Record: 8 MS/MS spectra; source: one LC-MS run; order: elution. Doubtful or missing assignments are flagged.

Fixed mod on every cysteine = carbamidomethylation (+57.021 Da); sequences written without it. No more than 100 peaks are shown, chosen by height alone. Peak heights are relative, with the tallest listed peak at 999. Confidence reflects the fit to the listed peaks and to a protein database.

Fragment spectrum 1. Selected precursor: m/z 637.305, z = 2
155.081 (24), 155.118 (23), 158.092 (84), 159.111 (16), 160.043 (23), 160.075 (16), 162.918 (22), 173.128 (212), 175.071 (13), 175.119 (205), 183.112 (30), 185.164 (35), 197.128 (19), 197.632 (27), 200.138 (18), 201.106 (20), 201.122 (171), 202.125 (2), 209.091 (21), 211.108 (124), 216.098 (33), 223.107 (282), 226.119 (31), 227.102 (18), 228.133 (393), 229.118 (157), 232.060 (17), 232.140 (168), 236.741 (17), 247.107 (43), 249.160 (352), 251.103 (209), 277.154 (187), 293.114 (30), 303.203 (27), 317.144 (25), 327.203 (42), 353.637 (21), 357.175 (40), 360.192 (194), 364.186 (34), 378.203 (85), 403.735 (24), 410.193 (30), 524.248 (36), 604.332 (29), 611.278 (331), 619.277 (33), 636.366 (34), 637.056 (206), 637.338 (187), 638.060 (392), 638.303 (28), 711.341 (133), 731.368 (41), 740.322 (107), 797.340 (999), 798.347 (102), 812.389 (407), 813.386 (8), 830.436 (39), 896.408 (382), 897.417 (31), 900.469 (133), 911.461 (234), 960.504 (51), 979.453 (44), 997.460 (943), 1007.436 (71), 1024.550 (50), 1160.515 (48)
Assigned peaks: 158.092 y1-NH3+ | 173.128 int. TV-CO | 175.119 y1+ | 183.112 int. TV-H2O | 201.122 int. TV | 202.125 int. TV M+1 | 223.107 int. SY-CO | 232.140 y2+ | 249.160 a2+ | 251.103 int. SY | 277.154 b2+ | 293.114 int. YE | 360.192 b3-H2O+ | 364.186 int. YTV | 378.203 b3+ | 524.248 y4+ | 611.278 y5+ | 740.322 y6+ | 797.340 y7+ | 798.347 y7+ M+1 | 896.408 y8+ | 897.417 y8+ M+1 | 979.453 y9-H2O+ | 997.460 y9+ | 1160.515 y10+
Best match: IYTVGESYEGR (secure, 99%)
Monoisotopic mass: 1272.5986 Da

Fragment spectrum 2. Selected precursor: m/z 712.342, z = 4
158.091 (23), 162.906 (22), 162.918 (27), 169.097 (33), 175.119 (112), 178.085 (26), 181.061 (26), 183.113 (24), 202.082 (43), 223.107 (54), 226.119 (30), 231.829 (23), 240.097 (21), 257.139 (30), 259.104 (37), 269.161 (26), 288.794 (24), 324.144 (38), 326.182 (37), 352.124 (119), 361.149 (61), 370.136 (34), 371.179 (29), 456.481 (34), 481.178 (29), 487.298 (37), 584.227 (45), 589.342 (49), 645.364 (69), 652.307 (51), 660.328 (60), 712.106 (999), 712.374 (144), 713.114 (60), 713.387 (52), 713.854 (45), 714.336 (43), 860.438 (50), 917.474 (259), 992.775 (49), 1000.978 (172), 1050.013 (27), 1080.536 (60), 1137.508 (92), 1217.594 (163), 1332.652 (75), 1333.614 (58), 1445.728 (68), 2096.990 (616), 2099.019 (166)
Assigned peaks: 158.091 y1-NH3+ | 169.097 int. PA | 175.119 y1+ | 202.082 int. GGS | 223.107 a2+ | 226.119 int. PAG | 259.104 int. GGGS | 361.149 b3-H2O+ | 487.298 y5+ | 645.364 y7+ | 860.438 y9+ | 917.474 y10+ | 1080.536 y11+ | 1217.594 y12+ | 1332.652 y13+ | 1333.614 y28-NH3++ | 1445.728 y14+ | 2096.990 y21+
Best match: YSQGGGSLPAGSTTHLDHYGNTGTGGVVR (probable, 90%)
Monoisotopic mass: 2845.3379 Da

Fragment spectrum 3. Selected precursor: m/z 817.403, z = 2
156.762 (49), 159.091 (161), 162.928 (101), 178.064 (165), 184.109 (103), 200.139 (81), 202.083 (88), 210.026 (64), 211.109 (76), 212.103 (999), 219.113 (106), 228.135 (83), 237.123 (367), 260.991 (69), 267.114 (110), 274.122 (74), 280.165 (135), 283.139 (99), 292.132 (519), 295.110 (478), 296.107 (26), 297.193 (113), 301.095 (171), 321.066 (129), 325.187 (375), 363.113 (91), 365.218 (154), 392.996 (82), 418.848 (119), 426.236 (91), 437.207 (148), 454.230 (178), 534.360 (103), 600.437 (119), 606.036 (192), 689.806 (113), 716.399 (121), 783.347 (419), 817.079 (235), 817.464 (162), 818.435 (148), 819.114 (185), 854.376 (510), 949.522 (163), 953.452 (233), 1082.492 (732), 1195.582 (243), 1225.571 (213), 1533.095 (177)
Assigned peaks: 200.139 a2+ | 211.109 b2-NH3+ | 228.135 b2+ | 297.193 a3+ | 325.187 b3+ | 454.230 int. PNIE | 783.347 y6+ | 854.376 y7+ | 953.452 y8+ | 1082.492 y9+ | 1195.582 y10+
Best match: LNPNIEVAAQNCYK (secure, 99%)
Monoisotopic mass: 1632.7930 Da

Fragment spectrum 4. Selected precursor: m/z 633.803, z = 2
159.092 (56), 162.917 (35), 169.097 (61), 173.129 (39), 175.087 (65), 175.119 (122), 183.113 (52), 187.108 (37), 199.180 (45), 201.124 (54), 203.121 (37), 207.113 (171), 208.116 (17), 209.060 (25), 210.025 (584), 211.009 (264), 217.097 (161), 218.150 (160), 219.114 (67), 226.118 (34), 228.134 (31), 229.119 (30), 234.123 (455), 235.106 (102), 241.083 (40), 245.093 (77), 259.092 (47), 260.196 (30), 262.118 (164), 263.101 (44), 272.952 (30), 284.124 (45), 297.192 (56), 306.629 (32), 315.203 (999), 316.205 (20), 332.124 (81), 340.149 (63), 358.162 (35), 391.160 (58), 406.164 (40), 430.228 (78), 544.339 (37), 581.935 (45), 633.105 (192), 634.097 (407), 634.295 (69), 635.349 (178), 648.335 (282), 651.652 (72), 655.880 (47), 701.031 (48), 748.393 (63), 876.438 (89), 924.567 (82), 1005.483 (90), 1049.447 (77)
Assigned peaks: 169.097 int. PA | 201.124 y2-NH3+ | 218.150 y2+ | 229.119 int. EV | 234.123 a2+ | 235.106 int. FD-CO | 241.083 int. EE-H2O | 245.093 b2-NH3+ | 259.092 int. EE | 262.118 b2+ | 263.101 int. FD | 284.124 int. DPA | 297.192 y3-H2O+ | 315.203 y3+ | 316.205 y3+ M+1 | 340.149 int. EEV-H2O | 358.162 int. EEV | 391.160 b3+ | 430.228 y4+ | 648.335 y6+ | 876.438 y8+ | 1005.483 y9+ | 1049.447 b9+
Best match: NFEEVAFDPAK (secure, 99%)
Monoisotopic mass: 1265.5928 Da

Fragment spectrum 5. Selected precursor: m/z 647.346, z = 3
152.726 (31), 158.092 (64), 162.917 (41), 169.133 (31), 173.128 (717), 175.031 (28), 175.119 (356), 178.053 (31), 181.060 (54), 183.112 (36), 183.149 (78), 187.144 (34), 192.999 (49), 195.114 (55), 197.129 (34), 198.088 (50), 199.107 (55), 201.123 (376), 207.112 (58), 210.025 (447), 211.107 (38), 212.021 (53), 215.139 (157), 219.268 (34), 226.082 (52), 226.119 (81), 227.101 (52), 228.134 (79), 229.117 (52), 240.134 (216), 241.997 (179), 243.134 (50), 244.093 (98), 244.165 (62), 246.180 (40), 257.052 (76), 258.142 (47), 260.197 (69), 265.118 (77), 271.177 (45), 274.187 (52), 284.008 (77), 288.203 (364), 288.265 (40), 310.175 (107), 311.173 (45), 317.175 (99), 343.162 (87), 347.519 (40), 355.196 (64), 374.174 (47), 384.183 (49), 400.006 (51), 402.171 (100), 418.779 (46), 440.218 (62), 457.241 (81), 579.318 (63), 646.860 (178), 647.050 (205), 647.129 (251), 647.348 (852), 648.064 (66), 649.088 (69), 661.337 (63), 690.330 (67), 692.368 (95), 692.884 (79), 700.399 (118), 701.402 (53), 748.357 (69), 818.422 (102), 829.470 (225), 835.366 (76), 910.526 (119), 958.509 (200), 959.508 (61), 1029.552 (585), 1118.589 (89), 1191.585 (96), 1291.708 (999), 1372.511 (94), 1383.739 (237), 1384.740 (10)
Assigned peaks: 158.092 y1-NH3+ | 175.119 y1+ | 211.107 b2-NH3+ | 228.134 b2+ | 274.187 y2+ | 343.162 b3+ | 355.196 int. PEK | 457.241 int. KAEQ | 579.318 y9++ | 647.348 prec+++ | 692.368 y11++ | 829.470 y6+ | 958.509 y7+ | 959.508 y7+ M+1 | 1029.552 y8+ | 1383.739 y11+ | 1384.740 y11+ M+1
Best match: VQDLTPEKAEQQIWVR (secure, 99%)
Monoisotopic mass: 1939.0163 Da

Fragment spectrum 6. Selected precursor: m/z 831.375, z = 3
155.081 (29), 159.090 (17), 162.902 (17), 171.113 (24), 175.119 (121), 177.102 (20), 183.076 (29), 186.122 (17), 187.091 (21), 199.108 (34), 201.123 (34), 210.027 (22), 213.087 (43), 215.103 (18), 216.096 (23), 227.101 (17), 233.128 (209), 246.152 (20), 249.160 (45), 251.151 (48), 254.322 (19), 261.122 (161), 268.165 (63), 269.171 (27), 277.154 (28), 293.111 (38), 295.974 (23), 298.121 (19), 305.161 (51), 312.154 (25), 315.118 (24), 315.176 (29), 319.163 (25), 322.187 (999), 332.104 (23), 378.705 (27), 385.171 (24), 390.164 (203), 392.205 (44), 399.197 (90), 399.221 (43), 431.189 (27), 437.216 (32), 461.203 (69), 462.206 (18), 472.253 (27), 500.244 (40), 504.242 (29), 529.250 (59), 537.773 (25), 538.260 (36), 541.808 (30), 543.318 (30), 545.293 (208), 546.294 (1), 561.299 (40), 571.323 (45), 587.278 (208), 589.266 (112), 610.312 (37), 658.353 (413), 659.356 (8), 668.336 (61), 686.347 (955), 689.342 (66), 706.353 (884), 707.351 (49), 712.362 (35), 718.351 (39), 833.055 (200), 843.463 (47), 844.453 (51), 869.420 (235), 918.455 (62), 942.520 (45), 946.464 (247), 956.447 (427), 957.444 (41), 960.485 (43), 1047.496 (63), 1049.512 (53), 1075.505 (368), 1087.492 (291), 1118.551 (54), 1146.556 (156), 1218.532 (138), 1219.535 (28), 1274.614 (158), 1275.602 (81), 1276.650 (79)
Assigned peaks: 171.113 int. PT-CO | 175.119 y1+ | 199.108 int. PT | 201.123 a2+ | 233.128 int. PY-CO | 261.122 int. PY | 293.111 int. YE | 305.161 y2-NH3+ | 322.187 y2+ | 385.171 int. PTAD | 390.164 int. PYE | 392.205 b7++ | 437.216 y3+ | 461.203 int. PYEA | 462.206 int. PYEA M+1 | 472.253 a4+ | 500.244 b4+ | 529.250 b9-H2O++ | 538.260 b9++ | 587.278 b5+ | 589.266 int. PYEAQ | 658.353 a6+ | 659.356 a6+ M+1 | 668.336 b6-H2O+ | 686.347 b6+ | 706.353 y6+ | 707.351 y6+ M+1 | 869.420 y7+ | 946.464 b8+ | 956.447 y8+ | 957.444 y8+ M+1 | 1075.505 b9+ | 1087.492 y9+ | 1118.551 a10+ | 1146.556 b10+ | 1218.532 y10+ | 1219.535 y10+ M+1 | 1274.614 b11+
Best match: DLRDSVPYEAQMMSYPTADFR (secure, 99%)
Monoisotopic mass: 2491.1148 Da

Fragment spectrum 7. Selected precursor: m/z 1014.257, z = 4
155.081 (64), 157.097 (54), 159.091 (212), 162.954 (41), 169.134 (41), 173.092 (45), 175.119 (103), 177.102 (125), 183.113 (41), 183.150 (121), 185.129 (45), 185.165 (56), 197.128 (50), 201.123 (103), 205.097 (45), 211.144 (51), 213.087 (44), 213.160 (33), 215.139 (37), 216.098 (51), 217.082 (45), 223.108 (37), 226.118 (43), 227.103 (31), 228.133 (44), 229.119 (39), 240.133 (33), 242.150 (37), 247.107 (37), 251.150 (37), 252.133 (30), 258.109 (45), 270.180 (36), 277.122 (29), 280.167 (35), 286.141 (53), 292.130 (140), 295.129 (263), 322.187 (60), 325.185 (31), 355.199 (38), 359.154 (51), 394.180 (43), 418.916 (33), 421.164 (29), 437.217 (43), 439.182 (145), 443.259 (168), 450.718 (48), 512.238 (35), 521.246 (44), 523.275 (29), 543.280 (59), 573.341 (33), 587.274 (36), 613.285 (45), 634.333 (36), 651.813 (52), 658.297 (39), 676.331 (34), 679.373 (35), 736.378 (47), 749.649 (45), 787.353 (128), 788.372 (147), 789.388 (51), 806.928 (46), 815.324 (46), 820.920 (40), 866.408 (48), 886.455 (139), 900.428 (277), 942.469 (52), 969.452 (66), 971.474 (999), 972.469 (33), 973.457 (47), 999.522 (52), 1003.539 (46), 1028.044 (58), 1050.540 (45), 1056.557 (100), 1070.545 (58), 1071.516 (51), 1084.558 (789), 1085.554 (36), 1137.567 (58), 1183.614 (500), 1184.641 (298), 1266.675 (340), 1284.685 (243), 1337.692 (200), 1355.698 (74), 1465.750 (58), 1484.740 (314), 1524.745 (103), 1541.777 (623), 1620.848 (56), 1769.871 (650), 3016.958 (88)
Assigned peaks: 155.081 int. GP | 157.097 int. GV | 159.091 imm W | 173.092 int. TA | 177.102 int. GF-CO | 183.113 int. VT-H2O | 183.150 int. PL-CO | 185.129 int. IA | 185.165 int. IV-CO | 201.123 int. VT | 205.097 int. GF | 211.144 int. PL | 213.160 int. IV | 216.098 int. TN | 217.082 int. SE | 223.108 a2+ | 229.119 int. VE | 251.150 int. HL | 258.109 int. AEG | 277.122 y2-H2O+ | 286.141 int. EGV | 292.130 int. SGF | 295.129 y2+ | 322.187 int. IAH | 355.199 int. GPLS | 359.154 int. TAEG | 394.180 b6++ | 421.164 y4-H2O+ | 437.217 int. DIAH | 439.182 y4+ | 450.718 b7++ | 521.246 b4+ | 634.333 b11-NH3++ | 658.297 b5+ | 787.353 b6+ | 820.920 b15++ | 900.428 b7+ | 971.474 b8+ | 972.469 b8+ M+1 | 1056.557 a9+ | 1084.558 b9+ | 1085.554 b9+ M+1 | 1183.614 b10+ | 1266.675 b11-H2O+ | 1284.685 b11+ | 1337.692 b12-H2O+ | 1355.698 b12+ | 1484.740 b13+ | 1524.745 b14-NH3+ | 1541.777 b14+ | 1769.871 b16+
Best match: SYNRHEIAIVTAEGVEIIGPLSSETNWDIAHLVSGFE (probable, 90%)
Monoisotopic mass: 4053.0120 Da

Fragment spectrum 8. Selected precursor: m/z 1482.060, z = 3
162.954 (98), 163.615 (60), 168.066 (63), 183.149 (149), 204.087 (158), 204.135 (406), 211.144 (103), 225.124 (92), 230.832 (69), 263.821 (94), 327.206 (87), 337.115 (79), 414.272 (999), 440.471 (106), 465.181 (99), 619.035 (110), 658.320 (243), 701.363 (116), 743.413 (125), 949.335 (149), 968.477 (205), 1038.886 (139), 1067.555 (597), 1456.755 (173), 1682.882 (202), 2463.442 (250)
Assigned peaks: 183.149 int. IP-CO | 204.135 y2+ | 211.144 int. IP | 414.272 y4+ | 658.320 b6+ | 968.477 b9+ | 1067.555 b10+ | 1456.755 b13+
Best match: SAIRDDNPVVFLENELMYGVPFEMSEESQSKDFLIPIGK (uncertain, 60%)

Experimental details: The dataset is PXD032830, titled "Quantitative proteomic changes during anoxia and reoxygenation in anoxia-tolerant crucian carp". The study asks how the proteome of the anoxia-tolerant crucian carp responds to anoxia and reoxygenation. Brain, heart and liver from fish kept in normoxia, five days of anoxia, or five days of anoxia plus one day of reoxygenation (six fish per group) were analysed by label-free proteomics. Sample details: organism: Carassius carassius. Proteolysis was carried out with trypsin. The instrument in this experiment was Q Exactive.